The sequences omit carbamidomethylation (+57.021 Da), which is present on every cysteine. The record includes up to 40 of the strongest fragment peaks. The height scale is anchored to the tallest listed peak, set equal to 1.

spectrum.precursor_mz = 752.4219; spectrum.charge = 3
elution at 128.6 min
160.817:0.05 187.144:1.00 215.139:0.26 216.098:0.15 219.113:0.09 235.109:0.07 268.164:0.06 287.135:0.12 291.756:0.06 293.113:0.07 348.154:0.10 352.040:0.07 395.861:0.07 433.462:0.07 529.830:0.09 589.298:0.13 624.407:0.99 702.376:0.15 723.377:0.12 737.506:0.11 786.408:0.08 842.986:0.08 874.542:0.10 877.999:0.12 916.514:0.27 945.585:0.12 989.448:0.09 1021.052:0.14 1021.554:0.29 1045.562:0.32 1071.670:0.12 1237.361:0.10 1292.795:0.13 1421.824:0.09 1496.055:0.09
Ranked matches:
1. TISQAAYEVSFLAHIPPLGLK	0.90
Modified residues: none
Chemical formula: C106H167N25O29
Calculated mass: 2254.2362 Da
Backbone bonds with an ion: 8 of 20
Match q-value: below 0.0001
Explained peaks:
187.14 → a2
215.14 → b2
216.10 → internal-SQ
235.11 → internal-AY
268.16 → internal-PLG
287.14 → internal-SQA
293.11 → internal-YE
529.83 → y10++
624.41 → y6
737.51 → y7
874.54 → y8
878.00 → y16++
945.59 → y9
1021.05 → y19++
1021.55 → y19++ 13C
1292.80 → y12

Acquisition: The biological source of the sample is Mus musculus. Sample details: strain: MC38; tumor type: colorectal cancer; extract: membrane-enriched fraction. The protein sample was treated with trypsin for digestion. Instrument = Q Exactive; fragmentation = HCD.